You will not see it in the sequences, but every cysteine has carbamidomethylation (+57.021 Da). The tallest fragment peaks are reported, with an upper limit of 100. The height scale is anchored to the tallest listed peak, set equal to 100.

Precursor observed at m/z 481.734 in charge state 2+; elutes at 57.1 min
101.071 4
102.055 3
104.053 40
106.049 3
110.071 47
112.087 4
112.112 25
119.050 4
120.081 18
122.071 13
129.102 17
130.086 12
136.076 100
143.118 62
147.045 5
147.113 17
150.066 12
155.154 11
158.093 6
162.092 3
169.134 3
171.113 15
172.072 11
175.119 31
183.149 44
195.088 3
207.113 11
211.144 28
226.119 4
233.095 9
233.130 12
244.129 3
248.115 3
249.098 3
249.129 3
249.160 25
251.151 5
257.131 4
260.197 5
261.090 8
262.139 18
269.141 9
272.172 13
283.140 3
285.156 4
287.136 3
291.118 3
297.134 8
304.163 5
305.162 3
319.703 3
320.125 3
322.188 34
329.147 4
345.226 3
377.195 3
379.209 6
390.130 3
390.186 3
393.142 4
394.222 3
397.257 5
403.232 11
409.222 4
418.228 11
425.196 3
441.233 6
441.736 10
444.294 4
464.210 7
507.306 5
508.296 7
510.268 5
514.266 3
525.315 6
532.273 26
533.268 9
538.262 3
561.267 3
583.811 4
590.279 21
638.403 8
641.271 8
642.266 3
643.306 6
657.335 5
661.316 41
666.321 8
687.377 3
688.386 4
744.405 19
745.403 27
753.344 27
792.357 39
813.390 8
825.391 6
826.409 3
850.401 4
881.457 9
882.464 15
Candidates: {"GLMEEVER": 0.99}
Modified residues: none
Chemical formula: C39H67N11O15S
Backbone bonds with an ion: 6 of 7
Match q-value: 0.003
Species: Bombyx mori
Measured neutral mass: 961.453 Da
Fragment assignments: imm E 102.055 | imm M 104.053 | imm R-NH3 112.087 | a2 143.118 | y1-NH3 158.093 | b2 171.113 | y1 175.119 | y2-NH3 287.136 | y2 304.163 | y3 403.232 | y4-H2O 514.266 | y4 532.273 | y5-H2O 643.306 | y5 661.316 | y6 792.357
Looks chimeric with: YIGNIHGNEVLGR [z=3] - y3 345.226 | y4 444.294 | y6 687.377 | y7 744.405 | y8 881.457

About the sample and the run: Species of origin: Bombyx mori. Recorded for this sample: material: whole animal; time: egg, freshly laid (white); stage: egg. The proteins were cleaved with trypsin. The mass spectrometer used was Orbitrap Exploris 480, with HCD as the fragmentation method.